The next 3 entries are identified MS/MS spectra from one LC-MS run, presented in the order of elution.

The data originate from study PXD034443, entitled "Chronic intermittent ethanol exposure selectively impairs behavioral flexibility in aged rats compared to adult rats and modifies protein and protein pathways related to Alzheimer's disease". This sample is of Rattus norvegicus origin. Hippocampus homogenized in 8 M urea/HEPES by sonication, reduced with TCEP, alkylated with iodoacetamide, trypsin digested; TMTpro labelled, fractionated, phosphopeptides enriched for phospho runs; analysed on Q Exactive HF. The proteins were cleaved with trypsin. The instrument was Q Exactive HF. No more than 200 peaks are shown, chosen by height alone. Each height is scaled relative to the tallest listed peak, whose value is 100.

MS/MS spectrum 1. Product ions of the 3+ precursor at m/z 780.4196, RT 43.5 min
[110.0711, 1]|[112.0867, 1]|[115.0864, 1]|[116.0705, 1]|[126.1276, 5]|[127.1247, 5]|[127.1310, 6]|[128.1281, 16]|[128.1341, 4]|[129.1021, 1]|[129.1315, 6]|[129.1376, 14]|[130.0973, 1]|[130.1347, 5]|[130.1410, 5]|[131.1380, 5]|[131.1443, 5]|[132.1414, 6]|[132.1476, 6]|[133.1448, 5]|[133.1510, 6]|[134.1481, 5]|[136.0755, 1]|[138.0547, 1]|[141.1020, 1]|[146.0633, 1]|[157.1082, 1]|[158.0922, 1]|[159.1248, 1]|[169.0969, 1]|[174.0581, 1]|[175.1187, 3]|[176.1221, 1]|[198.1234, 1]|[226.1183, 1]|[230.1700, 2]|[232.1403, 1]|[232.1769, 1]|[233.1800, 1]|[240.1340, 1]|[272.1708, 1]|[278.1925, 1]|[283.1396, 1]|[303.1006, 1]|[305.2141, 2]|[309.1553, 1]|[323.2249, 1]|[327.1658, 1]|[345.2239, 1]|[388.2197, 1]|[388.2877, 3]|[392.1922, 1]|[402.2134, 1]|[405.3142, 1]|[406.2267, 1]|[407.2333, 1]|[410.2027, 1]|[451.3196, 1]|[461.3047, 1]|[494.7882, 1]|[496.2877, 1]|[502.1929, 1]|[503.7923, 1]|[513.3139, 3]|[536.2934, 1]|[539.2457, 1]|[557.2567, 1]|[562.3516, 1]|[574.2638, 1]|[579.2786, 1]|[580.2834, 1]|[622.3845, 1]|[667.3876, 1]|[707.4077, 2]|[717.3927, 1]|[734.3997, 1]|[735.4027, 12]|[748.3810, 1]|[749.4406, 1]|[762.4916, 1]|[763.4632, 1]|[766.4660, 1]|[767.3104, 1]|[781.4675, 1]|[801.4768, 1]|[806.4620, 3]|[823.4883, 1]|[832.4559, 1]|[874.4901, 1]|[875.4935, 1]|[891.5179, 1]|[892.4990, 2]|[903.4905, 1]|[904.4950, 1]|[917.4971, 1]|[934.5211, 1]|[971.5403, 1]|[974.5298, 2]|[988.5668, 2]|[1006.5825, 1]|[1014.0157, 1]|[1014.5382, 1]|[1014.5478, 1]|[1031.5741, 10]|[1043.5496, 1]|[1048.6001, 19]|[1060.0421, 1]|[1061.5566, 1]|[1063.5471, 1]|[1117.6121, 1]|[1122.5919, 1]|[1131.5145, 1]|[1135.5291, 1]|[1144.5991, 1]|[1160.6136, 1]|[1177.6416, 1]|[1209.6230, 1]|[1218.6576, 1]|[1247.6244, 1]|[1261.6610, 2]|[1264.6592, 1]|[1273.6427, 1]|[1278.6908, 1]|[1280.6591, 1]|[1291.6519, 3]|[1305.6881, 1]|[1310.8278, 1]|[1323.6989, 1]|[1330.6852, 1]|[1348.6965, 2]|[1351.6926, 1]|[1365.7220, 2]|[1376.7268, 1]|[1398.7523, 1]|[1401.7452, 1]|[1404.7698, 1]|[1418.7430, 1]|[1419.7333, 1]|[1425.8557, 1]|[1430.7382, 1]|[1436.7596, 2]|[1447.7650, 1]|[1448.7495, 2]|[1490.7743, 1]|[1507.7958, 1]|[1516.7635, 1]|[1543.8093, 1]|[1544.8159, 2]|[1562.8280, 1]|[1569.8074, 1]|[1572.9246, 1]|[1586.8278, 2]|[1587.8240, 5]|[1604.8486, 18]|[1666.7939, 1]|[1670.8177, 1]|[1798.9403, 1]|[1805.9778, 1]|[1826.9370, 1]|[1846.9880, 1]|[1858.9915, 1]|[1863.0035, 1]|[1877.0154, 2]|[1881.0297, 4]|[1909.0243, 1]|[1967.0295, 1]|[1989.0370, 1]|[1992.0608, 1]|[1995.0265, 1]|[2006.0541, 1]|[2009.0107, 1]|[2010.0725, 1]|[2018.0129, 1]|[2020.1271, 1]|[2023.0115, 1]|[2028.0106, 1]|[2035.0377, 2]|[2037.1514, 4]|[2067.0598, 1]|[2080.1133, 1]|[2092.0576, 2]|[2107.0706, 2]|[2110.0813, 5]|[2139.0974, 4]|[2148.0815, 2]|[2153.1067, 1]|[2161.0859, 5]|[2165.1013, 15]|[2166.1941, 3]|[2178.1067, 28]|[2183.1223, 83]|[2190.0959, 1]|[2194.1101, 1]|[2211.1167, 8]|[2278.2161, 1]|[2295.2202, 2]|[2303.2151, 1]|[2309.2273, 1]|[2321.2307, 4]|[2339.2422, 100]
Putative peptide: (+42.01)-MEK(+304.21)PAASTEPQGPRPALGR (0.99)
Peak assignments:
immonium R-NH3 112.0867
reporter 126.1276
reporter 127.1247
reporter 127.1310
reporter 128.1281
reporter 128.1341
reporter 129.1315
reporter 129.1376
reporter 130.1347
reporter 130.1410
reporter 131.1380
reporter 131.1443
reporter 132.1414
reporter 132.1476
reporter 133.1448
reporter 133.1510
reporter 134.1481
a1 146.0633
y1-H2O 157.1082
y1-NH3 158.0922
b1 174.0581
y1 175.1187
y1 isotope 176.1221
y2 232.1403
PAA internal 240.1340
PQG internal 283.1396
b2 303.1006
whole tag 305.2141
PAAS internal 327.1658
y3 345.2239
y5-NH3 496.2877
y5 513.3139
PQGPR internal 536.2934
PAASTE internal 557.2567
a3 707.4077
b3-H2O 717.3927
b3 735.4027
y7-NH3 749.4406
y7 766.4660
y8-NH3 806.4620
y8 823.4883
b4 832.4559
a5 875.4935
b5 903.4905
b5 isotope 904.4950
y9-NH3 934.5211
b6 974.5298
y10-NH3 1031.5741
b7-H2O 1043.5496
y10 1048.6001
b7 1061.5566
b8-H2O 1144.5991
y11-NH3 1160.6136
y11 1177.6416
y12-NH3 1261.6610
b9-H2O 1273.6427
y12 1278.6908
b9 1291.6519
y13-NH3 1348.6965
y13 1365.7220
y14-H2O 1418.7430
y14-NH3 1419.7333
y14 1436.7596
y15-NH3 1490.7743
y15 1507.7958
b11 1516.7635
y16-H2O 1586.8278
y16-NH3 1587.8240
y16 1604.8486
a14 1798.9403
b14 1826.9370
a16 1967.0295
b16 1995.0265
y17-NH3 2020.1271
y17 2037.1514
y18 2166.1941
prec 2339.2422

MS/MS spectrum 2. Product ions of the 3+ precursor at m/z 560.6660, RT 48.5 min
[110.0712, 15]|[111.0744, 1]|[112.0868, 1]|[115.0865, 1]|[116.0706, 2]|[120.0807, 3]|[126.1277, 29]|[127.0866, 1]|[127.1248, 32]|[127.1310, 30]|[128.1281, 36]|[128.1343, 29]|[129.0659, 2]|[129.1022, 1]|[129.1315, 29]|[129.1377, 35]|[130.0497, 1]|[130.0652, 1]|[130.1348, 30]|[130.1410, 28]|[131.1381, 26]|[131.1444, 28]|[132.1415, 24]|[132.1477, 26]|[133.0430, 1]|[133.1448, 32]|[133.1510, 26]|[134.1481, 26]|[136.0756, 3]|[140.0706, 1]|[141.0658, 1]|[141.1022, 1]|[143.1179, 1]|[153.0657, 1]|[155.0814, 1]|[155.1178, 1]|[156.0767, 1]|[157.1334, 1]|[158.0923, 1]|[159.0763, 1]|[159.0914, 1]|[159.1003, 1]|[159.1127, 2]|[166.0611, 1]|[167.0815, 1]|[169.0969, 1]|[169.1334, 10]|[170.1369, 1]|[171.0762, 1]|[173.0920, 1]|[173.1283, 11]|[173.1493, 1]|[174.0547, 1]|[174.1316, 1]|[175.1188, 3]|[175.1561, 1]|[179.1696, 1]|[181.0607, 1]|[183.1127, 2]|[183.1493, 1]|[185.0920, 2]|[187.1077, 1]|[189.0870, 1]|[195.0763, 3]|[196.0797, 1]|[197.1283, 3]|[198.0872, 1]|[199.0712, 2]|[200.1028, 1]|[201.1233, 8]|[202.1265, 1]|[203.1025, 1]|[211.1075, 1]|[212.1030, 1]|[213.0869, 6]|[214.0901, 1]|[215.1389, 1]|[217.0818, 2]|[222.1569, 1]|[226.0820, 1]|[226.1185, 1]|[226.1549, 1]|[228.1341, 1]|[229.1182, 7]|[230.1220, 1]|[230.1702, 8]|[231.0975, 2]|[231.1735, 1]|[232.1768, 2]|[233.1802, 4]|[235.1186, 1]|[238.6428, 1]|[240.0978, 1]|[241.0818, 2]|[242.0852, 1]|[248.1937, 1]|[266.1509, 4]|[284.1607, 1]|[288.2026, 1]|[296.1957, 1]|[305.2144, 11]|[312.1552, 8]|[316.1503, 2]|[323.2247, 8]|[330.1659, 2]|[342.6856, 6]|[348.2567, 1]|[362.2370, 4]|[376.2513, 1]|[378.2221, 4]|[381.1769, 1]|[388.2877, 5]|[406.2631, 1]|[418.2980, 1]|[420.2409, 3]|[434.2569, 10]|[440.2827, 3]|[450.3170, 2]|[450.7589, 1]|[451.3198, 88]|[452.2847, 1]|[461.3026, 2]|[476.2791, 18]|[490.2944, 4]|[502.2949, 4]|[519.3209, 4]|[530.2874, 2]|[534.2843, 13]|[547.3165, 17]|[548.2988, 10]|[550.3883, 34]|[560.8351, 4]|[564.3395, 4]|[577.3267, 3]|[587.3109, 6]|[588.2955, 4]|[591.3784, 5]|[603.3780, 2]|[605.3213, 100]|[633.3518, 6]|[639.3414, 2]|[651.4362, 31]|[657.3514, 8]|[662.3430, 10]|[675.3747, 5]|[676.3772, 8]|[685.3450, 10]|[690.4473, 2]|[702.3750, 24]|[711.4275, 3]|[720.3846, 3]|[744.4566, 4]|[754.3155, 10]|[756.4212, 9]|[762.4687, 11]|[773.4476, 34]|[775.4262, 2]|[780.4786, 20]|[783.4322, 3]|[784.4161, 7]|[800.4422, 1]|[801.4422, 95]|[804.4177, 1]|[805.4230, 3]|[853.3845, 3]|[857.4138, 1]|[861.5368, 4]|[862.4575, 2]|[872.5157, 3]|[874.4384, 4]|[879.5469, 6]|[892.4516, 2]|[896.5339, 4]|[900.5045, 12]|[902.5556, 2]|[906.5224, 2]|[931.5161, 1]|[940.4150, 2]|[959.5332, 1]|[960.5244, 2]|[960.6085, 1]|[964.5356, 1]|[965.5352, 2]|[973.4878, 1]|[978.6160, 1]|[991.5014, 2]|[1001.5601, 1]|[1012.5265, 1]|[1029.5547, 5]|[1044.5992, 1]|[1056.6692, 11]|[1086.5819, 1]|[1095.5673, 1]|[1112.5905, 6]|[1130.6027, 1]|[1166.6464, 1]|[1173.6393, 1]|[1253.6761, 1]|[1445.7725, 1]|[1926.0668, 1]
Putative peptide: (+304.21)-ENGPVVETVK(+304.21) (0.99)
Peak assignments:
reporter 126.1277
GP-CO internal 127.0866
reporter 127.1248
reporter 127.1310
reporter 128.1281
reporter 128.1343
reporter 129.1315
reporter 129.1377
reporter 130.1348
reporter 130.1410
reporter 131.1381
reporter 131.1444
reporter 132.1415
reporter 132.1477
reporter 133.1448
reporter 133.1510
reporter 134.1481
GP internal 155.0814
PV-CO internal 169.1334
PV-CO internal isotope 170.1369
TV-CO internal 173.1283
TV-CO internal isotope 174.1316
TV-H2O internal 183.1127
PV internal 197.1283
TV internal 201.1233
TV internal isotope 202.1265
ET-CO internal 203.1025
VE-H2O internal 211.1075
ET-H2O internal 213.0869
ET-H2O internal isotope 214.0901
VE internal 229.1182
VE internal isotope 230.1220
ET internal 231.0975
PVV internal 296.1957
whole tag 305.2144
VET-H2O internal 312.1552
VET internal 330.1659
a1 406.2631
b1 434.2569
y1 451.3198
b2-H2O 530.2874
b2 548.2988
y2 550.3883
a3 577.3267
b3-H2O 587.3109
b3-NH3 588.2955
b3 605.3213
y3 651.4362
b4-NH3 685.3450
b4 702.3750
y4-H2O 762.4687
a5 773.4476
y4 780.4786
b5-H2O 783.4322
b5-NH3 784.4161
b5 801.4422
y5-H2O 861.5368
a6 872.5157
y5 879.5469
b6 900.5045
y6-H2O 960.6085
y6 978.6160
a7 1001.5601
b7-NH3 1012.5265
b7 1029.5547
b8-H2O 1112.5905
b8 1130.6027

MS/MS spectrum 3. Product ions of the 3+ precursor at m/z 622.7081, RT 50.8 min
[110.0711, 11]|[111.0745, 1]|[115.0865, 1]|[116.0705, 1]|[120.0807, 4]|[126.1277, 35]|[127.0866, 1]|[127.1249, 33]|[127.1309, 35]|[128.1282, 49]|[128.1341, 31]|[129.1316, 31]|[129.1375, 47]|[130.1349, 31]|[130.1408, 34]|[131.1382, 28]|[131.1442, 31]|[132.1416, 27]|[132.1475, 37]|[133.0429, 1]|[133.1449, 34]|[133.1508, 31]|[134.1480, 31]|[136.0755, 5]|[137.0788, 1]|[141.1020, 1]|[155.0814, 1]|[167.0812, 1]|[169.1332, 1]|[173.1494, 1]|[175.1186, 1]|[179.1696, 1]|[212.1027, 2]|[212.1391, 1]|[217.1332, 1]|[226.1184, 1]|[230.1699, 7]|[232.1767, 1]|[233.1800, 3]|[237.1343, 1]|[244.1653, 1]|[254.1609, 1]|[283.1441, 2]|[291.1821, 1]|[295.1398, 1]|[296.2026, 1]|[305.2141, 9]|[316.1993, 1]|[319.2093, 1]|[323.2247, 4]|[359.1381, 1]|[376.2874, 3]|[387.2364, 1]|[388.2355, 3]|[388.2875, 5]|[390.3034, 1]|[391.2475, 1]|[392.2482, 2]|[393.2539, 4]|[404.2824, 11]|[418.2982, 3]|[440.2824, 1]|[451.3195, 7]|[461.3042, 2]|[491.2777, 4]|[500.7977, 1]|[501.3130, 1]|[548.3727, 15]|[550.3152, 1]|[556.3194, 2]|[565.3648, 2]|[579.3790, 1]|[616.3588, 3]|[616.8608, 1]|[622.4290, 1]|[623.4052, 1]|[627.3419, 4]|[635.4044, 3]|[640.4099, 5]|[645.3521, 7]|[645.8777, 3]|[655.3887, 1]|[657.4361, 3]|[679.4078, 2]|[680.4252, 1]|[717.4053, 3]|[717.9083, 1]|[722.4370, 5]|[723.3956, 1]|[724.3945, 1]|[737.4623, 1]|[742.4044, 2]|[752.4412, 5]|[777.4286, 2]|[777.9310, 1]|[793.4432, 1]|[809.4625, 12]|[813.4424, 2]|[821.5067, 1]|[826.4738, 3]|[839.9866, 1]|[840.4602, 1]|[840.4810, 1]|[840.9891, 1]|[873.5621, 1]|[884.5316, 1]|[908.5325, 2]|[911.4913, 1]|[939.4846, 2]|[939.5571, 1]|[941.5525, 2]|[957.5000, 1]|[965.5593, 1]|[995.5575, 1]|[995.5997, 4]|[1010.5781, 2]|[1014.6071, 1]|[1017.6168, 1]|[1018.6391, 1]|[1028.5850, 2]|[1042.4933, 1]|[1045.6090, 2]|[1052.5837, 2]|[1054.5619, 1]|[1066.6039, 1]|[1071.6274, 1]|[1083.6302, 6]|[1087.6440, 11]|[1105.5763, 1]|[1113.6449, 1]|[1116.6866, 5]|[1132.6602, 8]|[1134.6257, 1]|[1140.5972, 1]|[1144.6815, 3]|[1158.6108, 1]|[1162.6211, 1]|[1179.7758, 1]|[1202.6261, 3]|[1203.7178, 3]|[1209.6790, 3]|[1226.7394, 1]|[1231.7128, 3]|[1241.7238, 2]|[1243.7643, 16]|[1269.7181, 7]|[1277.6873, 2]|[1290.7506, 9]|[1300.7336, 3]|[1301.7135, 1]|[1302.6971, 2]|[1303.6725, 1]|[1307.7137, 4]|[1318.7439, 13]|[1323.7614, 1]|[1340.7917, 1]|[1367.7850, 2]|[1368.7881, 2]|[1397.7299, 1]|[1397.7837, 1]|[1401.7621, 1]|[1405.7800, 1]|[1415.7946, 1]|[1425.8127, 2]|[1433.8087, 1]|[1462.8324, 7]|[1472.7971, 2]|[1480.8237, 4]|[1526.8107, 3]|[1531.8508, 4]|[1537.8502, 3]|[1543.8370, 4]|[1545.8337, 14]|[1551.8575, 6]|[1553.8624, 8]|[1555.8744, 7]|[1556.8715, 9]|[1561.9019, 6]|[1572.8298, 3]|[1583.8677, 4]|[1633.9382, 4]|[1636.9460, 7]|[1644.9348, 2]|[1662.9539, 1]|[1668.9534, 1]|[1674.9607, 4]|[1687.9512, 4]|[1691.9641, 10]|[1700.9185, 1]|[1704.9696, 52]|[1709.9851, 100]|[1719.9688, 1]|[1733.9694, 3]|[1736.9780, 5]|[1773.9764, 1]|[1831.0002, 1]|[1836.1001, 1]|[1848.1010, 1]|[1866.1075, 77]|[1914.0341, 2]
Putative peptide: (+304.21)-VPRPFGSVSSPK(+304.21) (0.90)
Peak assignments:
immonium F 120.0807
reporter 126.1277
reporter 127.1249
reporter 127.1309
reporter 128.1282
reporter 128.1341
reporter 129.1316
reporter 129.1375
reporter 130.1349
reporter 130.1408
reporter 131.1382
reporter 131.1442
reporter 132.1416
reporter 132.1475
reporter 133.1449
reporter 133.1508
reporter 134.1480
whole tag 305.2141
a1 376.2874
b1 404.2824
y1 451.3195
y2 548.3727
b9^2+ 616.3588
b9^2+ isotope 616.8608
y3 635.4044
b3-NH3 640.4099
b3 657.4361
y4 722.4370
b4-NH3 737.4623
y5 821.5067
b5-NH3 884.5316
y6 908.5325
b6-NH3 941.5525
y7 965.5593
a7 1017.6168
b7-NH3 1028.5850
b7 1045.6090
a8 1116.6866
b8 1144.6815
a9 1203.7178
y9 1209.6790
b9 1231.7128
a10 1290.7506
b10-H2O 1300.7336
b10-NH3 1301.7135
b10 1318.7439
b11-H2O 1397.7837
b11 1415.7946
y11 1462.8324
prec 1866.1075